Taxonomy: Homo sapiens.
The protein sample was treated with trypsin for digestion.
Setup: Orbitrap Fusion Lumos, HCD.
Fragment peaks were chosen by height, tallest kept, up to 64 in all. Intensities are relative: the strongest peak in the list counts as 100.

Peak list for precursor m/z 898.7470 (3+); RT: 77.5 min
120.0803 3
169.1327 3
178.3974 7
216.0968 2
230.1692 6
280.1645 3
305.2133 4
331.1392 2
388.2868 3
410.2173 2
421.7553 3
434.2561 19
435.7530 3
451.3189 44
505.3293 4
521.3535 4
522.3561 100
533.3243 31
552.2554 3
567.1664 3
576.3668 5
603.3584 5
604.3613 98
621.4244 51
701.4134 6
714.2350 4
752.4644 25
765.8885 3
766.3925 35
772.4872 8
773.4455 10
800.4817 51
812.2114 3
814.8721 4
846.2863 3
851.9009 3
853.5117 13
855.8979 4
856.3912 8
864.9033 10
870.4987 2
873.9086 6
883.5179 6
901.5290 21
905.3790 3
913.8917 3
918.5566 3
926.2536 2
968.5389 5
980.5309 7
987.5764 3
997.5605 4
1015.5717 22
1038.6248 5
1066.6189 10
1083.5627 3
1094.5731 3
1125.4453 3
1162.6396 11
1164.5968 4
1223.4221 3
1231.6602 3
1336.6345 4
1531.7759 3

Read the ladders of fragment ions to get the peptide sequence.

The neutral mass is 2693.219 Da for the 3+ precursor at m/z 898.7470.

y ladder (C-terminus first), start = water + proton (19.018):
y1 451.3189: +432.3011 = K(+304.21)
y2 522.3561: +71.0372 = A
y3 621.4244: +99.0683 = V
y4 752.4644: +131.0400 = M
y5 853.5117: +101.0473 = T
y6 968.5389: +115.0272 = D
y7 1083.5627: +115.0238 = D
Difference between MH+ and the last y ion: 1610.66 = unidentified residues

b series | from N-terminus | start H+ (1.007):
b1 434.2561: +433.2488 = E with the terminal +304.21
b2 533.3243: +99.0682 = V
b3 604.3613: +71.0370 = A
b4 701.4134: +97.0521 = P
b5 800.4817: +99.0683 = V
b6 901.5290: +101.0473 = T
b7 1015.5717: +114.0427 = N
b8 1162.6396: +147.0679 = F

Joining the ladders at b 1162.6396 and y 1083.5627: 449.03 = unidentified residues

These singly charged ions give only part of the sequence: [TMTpro]-EVAPVTNF<gap 449.03>DDTMVAK[TMTpro].

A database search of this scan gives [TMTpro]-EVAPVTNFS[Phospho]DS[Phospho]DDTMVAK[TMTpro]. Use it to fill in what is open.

449.03 Da is S[Phospho]DS[Phospho], whose residues add up to 449.024.
Its calculated mass is 2693.219 Da, and the precursor gives 2693.219.

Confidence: near certain
Annotated peaks: y(1)+ at 451.3189, y(2)+ at 522.3561, y(3)+ at 621.4244, y(4)+ at 752.4644, y(5)+ at 853.5117, y(6)+ at 968.5389, y(7)+ at 1083.5627, b(1)+ at 434.2561, b(2)+ at 533.3243, b(3)+ at 604.3613, b(4)+ at 701.4134, b(5)+ at 800.4817, b(6)+ at 901.5290, b(7)+ at 1015.5717, b(8)+ at 1162.6396, b(6)-H2O+ at 883.5179, b(7)-H2O+ at 997.5605, b(9)-H3PO4+ at 1231.6602, a(2)+ at 505.3293, a(3)+ at 576.3668, a(5)+ at 772.4872, a(7)+ at 987.5764, int(TN) at 216.0968, immonium F at 120.0803, whole tag at 305.2133